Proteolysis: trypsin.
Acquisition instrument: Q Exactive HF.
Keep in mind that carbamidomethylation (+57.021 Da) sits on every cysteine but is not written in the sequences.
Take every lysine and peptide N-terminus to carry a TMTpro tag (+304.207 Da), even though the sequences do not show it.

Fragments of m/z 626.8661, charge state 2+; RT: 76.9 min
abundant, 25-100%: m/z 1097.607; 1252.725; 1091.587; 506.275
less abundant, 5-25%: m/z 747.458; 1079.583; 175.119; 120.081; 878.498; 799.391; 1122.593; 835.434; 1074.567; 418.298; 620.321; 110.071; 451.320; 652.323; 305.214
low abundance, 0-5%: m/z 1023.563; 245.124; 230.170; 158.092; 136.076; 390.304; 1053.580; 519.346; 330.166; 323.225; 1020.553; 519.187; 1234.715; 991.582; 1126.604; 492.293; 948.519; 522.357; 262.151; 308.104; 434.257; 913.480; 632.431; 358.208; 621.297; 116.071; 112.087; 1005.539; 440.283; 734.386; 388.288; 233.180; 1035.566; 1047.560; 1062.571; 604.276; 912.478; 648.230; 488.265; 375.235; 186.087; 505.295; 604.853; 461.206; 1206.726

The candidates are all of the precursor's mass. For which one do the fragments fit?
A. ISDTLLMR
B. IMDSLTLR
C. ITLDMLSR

C, ITLDMLSR.

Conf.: 99%
Peak labels: 175.119 (y1), 262.151 (y2), 375.235 (y3), 506.275 (y4), 621.297 (y5), 734.386 (y6), 835.434 (y7), 418.298 (b1), 519.346 (b2), 632.431 (b3), 747.458 (b4), 878.498 (b5), 991.582 (b6), 158.092 (y1-NH3), 245.124 (y2-NH3), 358.208 (y3-NH3), 488.265 (y4-H2O), 604.276 (y5-NH3), 390.304 (a1), 1252.725 (p), 330.166 (int(TLD)), 461.206 (int(TLDM)), 112.087 (imm R-NH3), 305.214 (tag ion)